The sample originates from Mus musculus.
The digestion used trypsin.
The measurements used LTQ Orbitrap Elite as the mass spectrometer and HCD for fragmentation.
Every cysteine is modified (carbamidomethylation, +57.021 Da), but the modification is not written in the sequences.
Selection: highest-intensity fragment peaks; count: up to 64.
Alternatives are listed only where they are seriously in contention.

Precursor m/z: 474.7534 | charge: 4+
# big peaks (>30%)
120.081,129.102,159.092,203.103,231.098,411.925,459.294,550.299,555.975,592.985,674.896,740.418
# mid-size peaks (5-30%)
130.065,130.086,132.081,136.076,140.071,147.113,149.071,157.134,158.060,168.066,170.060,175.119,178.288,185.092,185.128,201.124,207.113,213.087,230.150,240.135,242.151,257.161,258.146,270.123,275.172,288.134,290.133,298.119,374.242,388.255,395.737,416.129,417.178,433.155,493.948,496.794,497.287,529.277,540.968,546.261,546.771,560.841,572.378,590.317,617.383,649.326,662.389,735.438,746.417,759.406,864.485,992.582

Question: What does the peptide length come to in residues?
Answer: It contains 15 residues.

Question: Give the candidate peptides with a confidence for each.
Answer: TEWMDLKKEYLALQK - 99%

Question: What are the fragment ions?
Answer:
- 129.10: y(1)-H2O
- 130.09: y(1)-NH3
- 136.08: Imm-Y
- 147.11: y(1)
- 157.13: internal LA-CO
- 159.09: Imm-W
- 185.13: internal LA
- 203.10: a(2)
- 213.09: b(2)-H2O
- 230.15: y(4)++
- 231.10: b(2)
- 242.15: internal LQ
- 257.16: y(2)-H2O
- 258.15: y(2)-NH3
- 275.17: y(2)
- 388.26: y(3)
- 411.93: y(10)+++
- 417.18: b(3)
- 433.16: internal WMD
- 459.29: y(4)
- 493.95: y(12)+++
- 496.79: y(8)++
- 555.98: y(13)+++
- 560.84: y(9)++
- 572.38: y(5)
- 617.38: y(10)++
- 674.90: y(11)++
- 735.44: y(6)
- 740.42: y(12)++
- 864.49: y(7)
- 992.58: y(8)

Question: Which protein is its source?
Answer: La-related protein 7 (Larp7, Q05CL8), residues 378 to 392.

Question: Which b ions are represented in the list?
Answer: b2 and b3.

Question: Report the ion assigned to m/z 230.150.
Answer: The ion observed at m/z 230.150 is y(4)++. It represents the last 4 residues (ALQK), charge 2+.